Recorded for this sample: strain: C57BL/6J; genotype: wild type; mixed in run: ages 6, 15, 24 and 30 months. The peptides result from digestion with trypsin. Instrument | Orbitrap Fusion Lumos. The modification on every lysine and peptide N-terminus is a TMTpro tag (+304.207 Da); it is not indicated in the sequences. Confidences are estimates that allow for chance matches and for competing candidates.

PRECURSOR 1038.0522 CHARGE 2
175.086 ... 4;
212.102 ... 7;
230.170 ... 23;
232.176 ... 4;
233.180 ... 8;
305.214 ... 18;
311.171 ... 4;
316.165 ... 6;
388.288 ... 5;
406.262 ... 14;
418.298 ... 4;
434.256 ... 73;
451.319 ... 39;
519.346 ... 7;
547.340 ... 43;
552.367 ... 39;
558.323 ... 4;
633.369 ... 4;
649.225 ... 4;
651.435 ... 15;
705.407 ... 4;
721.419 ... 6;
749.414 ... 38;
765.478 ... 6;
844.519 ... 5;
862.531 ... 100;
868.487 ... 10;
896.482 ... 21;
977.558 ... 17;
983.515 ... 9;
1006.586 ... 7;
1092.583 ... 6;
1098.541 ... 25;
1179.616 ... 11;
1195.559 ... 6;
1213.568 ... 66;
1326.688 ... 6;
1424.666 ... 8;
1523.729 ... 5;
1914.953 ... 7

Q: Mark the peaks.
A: 451.32 (y1 +K), 552.37 (y2 +T), 651.44 (y3 +V), 765.48 (y4 +N), 862.53 (y5 +P), 977.56 (y6 +D), 1092.58 (y7 +D), 1179.62 (y8 +S), 1326.69 (y9 +F), 434.26 (b1 +E), 547.34 (b2 +L), 749.41 (b3 +W[Oxidation]), 896.48 (b4 +F), 983.52 (b5 +S), 1098.54 (b6 +D), 1213.57 (b7 +D), 1424.67 (b9 +PN), 1523.73 (b10 +V), 844.52 (y5-H2O), 1195.56 (b7-H2O), 406.26 (a1), 519.35 (a2), 721.42 (a3), 868.49 (a4), 212.10 (int PN), 311.17 (int PNV), 316.17 (int LW[Oxidation]), 305.21 (intact tag)

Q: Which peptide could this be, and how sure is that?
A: ELW[Oxidation]FSDDPNVTK (90%)

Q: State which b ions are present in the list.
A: b1, b2, b3, b4, b5, b6, b7, b9 and b10.